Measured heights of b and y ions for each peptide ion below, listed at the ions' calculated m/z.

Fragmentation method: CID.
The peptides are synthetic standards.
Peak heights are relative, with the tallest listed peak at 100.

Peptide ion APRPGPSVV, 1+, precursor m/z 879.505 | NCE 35
325.198|24 <b(3)>
401.239|6 <y(4)>
422.251|2 <b(4)>
458.261|2 <y(5)>
479.272|7 <b(5)>
555.314|83 <y(6)>
576.325|2 <b(6)>
663.357|9 <b(7)>
711.415|100 <y(7)>
762.426|32 <b(8)>
808.468|9 <y(8)>

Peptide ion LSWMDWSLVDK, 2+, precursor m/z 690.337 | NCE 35
201.123|1 <b(2)>
262.140|9 <y(2)>
361.208|7 <y(3)>
387.203|9 <b(3)>
474.292|10 <y(4)>
518.243|4 <b(4)>
561.324|21 <y(5)>
590.279|100 <y(9)^2>
633.270|18 <b(5)>
633.795|9 <y(10)^2>
747.404|23 <y(6)>
819.349|8 <b(6)>
862.430|54 <y(7)>
906.381|3 <b(7)>
993.471|35 <y(8)>
1019.466|5 <b(8)>
1118.534|8 <b(9)>
1179.550|25 <y(9)>
1233.561|4 <b(10)>
1266.582|7 <y(10)>

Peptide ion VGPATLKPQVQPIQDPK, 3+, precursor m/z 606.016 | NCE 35
244.166|29 <y(2)>
325.187|17 <b(4)>
349.198|8 <y(6)^2>
413.227|4 <y(7)^2>
426.235|12 <b(5)>
496.300|8 <b(10)^2>
539.319|21 <b(6)>
560.330|46 <b(11)^2>
575.317|12 <y(10)^2>
600.335|17 <y(5)>
639.364|29 <y(11)^2>
667.414|8 <b(7)>
695.906|67 <y(12)^2>
697.388|100 <y(6)>
746.430|75 <y(13)^2>
781.949|21 <y(14)^2>
786.941|54 <b(15)^2>
825.446|8 <y(7)>
830.475|17 <y(15)^2>
858.986|12 <y(16)^2>
991.594|8 <b(10)>
1119.652|8 <b(11)>

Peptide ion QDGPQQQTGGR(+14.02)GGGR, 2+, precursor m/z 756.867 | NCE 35
346.183|1 <y(4)>
606.813|1 <y(12)^2>
635.324|100 <y(13)^2>
731.391|1 <y(8)>

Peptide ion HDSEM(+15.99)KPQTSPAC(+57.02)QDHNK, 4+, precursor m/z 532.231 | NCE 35
199.611|3 <y(3)^2>
253.093|20 <b(2)>
261.156|10 <y(2)>
340.125|7 <b(3)>
398.215|10 <y(3)>
401.169|10 <y(6)^2>
418.852|7 <b(11)^3>
442.531|10 <b(12)^3>
461.542|40 <y(12)^3>
469.168|20 <b(4)>
485.208|17 <b(8)^2>
495.875|13 <b(13)^3>
504.240|7 <y(13)^3>
513.242|63 <y(4)>
538.561|3 <b(14)^3>
553.252|30 <y(14)^3>
576.903|7 <b(15)^3>
579.254|53 <y(10)^2>
596.266|3 <y(15)^3>
616.203|17 <b(5)>
622.590|40 <b(16)^3>
625.277|57 <y(16)^3>
641.300|27 <y(5)>
643.283|7 <y(11)^2>
660.604|37 <b(17)^3>
663.293|100 <b(12)^2>
691.810|37 <y(12)^2>
743.308|7 <b(13)^2>
744.298|10 <b(6)>
801.331|20 <y(6)>
864.851|20 <b(15)^2>
969.409|7 <b(8)>

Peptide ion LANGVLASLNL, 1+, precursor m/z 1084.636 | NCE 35
446.261|1 <y(4)>
455.261|8 <b(5)>
517.298|5 <y(5)>
568.345|11 <b(6)>
630.382|25 <y(6)>
639.382|27 <b(7)>
726.414|29 <b(8)>
786.472|11 <y(8)>
839.499|45 <b(9)>
900.515|12 <y(9)>
953.541|100 <b(10)>
971.552|14 <y(10)>

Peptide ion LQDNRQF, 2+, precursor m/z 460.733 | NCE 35
166.086|5 <y(1)>
242.150|33 <b(2)>
294.145|2 <y(2)>
314.164|2 <b(5)^2>
340.162|2 <y(5)^2>
357.177|8 <b(3)>
378.193|21 <b(6)^2>
404.191|17 <y(6)^2>
450.246|7 <y(3)>
564.289|13 <y(4)>
627.321|5 <b(5)>
679.316|100 <y(5)>
755.379|7 <b(6)>
807.374|4 <y(6)>

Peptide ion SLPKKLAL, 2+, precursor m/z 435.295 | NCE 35
201.123|8 <b(2)>
203.139|1 <y(2)>
335.237|100 <y(6)^2>
369.747|2 <b(7)^2>
391.779|3 <y(7)^2>
426.271|5 <b(4)>
444.318|2 <y(4)>
572.413|2 <y(5)>
667.450|1 <b(6)>
669.466|40 <y(6)>
738.487|1 <b(7)>

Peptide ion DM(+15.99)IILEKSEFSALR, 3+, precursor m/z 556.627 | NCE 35
175.119|3 <y(1)>
263.070|19 <b(2)>
288.203|4 <y(2)>
297.174|6 <y(5)^2>
359.240|7 <y(3)>
361.695|1 <y(6)^2>
376.154|19 <b(3)>
430.233|2 <b(7)^2>
446.272|16 <y(4)>
469.259|12 <y(8)^2>
473.749|4 <b(8)^2>
489.238|13 <b(4)>
533.780|18 <y(9)^2>
538.271|31 <b(9)^2>
590.322|60 <y(10)^2>
593.341|26 <y(5)>
602.322|8 <b(5)>
611.805|7 <b(10)^2>
646.864|91 <y(11)^2>
655.321|4 <b(11)^2>
690.839|2 <b(12)^2>
703.406|100 <y(12)^2>
722.383|4 <y(6)>
731.364|7 <b(6)>
747.381|2 <b(13)^2>
776.924|2 <y(13)^2>
809.415|4 <y(7)>
859.459|2 <b(7)>
1075.534|4 <b(9)>

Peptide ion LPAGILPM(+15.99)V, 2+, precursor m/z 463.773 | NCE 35
211.144|17 <b(2)>
265.122|17 <y(2)>
282.181|5 <b(3)>
339.203|4 <b(4)>
362.174|77 <y(3)>
452.287|100 <b(5)>
475.258|98 <y(4)>
565.371|81 <b(6)>
645.364|4 <y(6)>
662.424|10 <b(7)>
716.401|17 <y(7)>
809.459|87 <b(8)>
813.454|2 <y(8)>

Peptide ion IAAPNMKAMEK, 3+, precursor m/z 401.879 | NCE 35
147.113|4 <y(1)>
185.128|18 <b(2)>
256.166|7 <b(3)>
276.155|5 <y(2)>
353.218|2 <b(4)>
363.702|13 <b(7)^2>
407.196|2 <y(3)>
426.209|4 <y(7)^2>
464.741|1 <b(9)^2>
474.736|48 <y(8)^2>
478.233|18 <y(4)>
510.254|100 <y(9)^2>
529.262|2 <b(10)^2>
545.773|65 <y(10)^2>

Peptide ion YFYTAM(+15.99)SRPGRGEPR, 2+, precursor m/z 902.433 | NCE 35
272.172|57 <y(2)>
401.214|5 <y(3)>
458.236|29 <y(4)>
462.760|10 <y(8)^2>
506.276|10 <y(9)^2>
575.250|5 <b(4)>
614.337|10 <y(5)>
615.312|10 <y(11)^2>
646.287|5 <b(5)>
665.836|14 <y(12)^2>
747.368|10 <y(13)^2>
766.851|62 <b(13)^2>
768.411|57 <y(7)>
793.323|100 <b(6)>
815.378|33 <b(14)^2>
820.902|10 <y(14)^2>
880.355|81 <b(7)>
924.512|10 <y(8)>
1036.456|29 <b(8)>
1190.530|5 <b(10)>
1346.631|14 <b(11)>
1403.652|24 <b(12)>
1532.695|57 <b(13)>

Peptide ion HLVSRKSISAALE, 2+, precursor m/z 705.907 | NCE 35
251.150|14 <b(2)>
261.145|2 <y(2)>
332.182|6 <y(3)>
350.219|3 <b(3)>
404.743|6 <b(7)^2>
409.735|2 <y(8)^2>
437.251|3 <b(4)>
461.285|3 <b(8)^2>
487.785|3 <y(9)^2>
490.251|7 <y(5)>
504.801|3 <b(9)^2>
531.301|6 <y(10)^2>
540.320|14 <b(10)^2>
575.838|40 <b(11)^2>
580.835|6 <y(11)^2>
593.352|9 <b(5)>
603.335|2 <y(6)>
632.380|100 <b(12)^2>
637.377|51 <y(12)^2>
690.367|9 <y(7)>
721.447|6 <b(6)>
808.479|5 <b(7)>
818.462|2 <y(8)>
921.563|9 <b(8)>
1008.595|2 <b(9)>
1061.595|8 <y(10)>
1150.669|1 <b(11)>
1160.663|17 <y(11)>
1273.747|6 <y(12)>